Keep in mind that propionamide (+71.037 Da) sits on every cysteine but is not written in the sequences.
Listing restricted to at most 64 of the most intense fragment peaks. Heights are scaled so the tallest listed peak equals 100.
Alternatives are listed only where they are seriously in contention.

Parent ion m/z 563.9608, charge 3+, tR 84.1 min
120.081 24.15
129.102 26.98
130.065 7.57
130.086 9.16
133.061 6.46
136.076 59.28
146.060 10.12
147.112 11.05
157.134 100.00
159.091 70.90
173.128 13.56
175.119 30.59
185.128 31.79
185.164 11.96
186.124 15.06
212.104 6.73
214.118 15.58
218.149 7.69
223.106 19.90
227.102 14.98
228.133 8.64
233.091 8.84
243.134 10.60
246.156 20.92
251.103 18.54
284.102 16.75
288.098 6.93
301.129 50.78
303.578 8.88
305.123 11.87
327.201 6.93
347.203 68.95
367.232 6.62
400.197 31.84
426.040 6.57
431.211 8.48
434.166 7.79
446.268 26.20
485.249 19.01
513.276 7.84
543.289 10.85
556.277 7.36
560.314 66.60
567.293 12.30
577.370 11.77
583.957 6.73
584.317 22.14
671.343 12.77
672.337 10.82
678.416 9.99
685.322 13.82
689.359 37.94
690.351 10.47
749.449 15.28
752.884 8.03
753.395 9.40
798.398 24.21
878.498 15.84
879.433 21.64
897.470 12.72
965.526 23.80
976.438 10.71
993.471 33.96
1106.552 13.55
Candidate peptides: {"AIWNVINW[+3.9949]ENVTAR": "probable, 90%"}
PTMs: oxidation to kynurenine on W8
Molecular formula: C76H116N22O22
Calculated mass: 1688.8635 Da
Precursor error: -1.7 ppm
Backbone bonds with an ion: 11 of 13
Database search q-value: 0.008
Taxon: Bos taurus
Stretches of unproven order: A1-I2, W3-N4
Ion assignments:
mz,ion
157.134,a2
159.091,W immonium
347.203,y3
560.314,y5
301.129,WN internal
689.359,y6
993.471,y8
400.197,WNV internal
185.128,b2
175.119,y1
446.268,y4
584.317,b5
879.433,y7
246.156,y2
485.249,b4
214.118,NV internal
186.124,NV-CO internal
1106.552,y9
671.343,y6-H2O
567.293,b5-NH3
305.123,NW[+3.9949] internal
543.289,y5-NH3
672.337,y6-NH3
976.438,y8-NH3
228.133,IN internal
431.211,y7-H2O(2+)
434.166,NW[+3.9949]E internal
327.201,NVI internal

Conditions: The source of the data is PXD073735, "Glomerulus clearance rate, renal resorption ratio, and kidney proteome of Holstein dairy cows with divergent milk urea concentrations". Material from Bos taurus was analysed. Sample conditions: strain: German Holstein; material: kidney cortex and medulla; medium: total mixed ration, 15% crude protein. Digestion of the proteins employed trypsin. Acquisition instrument: Q Exactive HF.